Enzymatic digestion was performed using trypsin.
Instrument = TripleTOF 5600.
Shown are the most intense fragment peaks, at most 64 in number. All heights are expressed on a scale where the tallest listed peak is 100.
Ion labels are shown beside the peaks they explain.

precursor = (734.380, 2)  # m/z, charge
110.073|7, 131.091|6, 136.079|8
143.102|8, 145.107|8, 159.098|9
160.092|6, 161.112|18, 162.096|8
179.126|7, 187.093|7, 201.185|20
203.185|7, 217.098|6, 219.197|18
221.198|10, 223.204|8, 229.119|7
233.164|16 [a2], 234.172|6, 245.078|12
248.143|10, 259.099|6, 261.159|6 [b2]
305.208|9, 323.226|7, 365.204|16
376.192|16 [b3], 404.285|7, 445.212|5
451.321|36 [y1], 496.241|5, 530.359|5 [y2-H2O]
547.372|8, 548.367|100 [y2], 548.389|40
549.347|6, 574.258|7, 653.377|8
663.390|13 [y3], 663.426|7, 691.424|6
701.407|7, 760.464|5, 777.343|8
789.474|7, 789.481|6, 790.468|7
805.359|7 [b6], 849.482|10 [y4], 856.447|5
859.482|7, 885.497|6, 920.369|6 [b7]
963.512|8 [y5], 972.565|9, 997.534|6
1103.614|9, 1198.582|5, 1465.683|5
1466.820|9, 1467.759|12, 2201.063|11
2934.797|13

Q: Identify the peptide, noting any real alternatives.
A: FLDENWDPK[iTRAQ8plex], probability 99%

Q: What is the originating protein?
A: Protein argonaute (Ahy_A07g031552, A0A445C479), residues 753 to 761.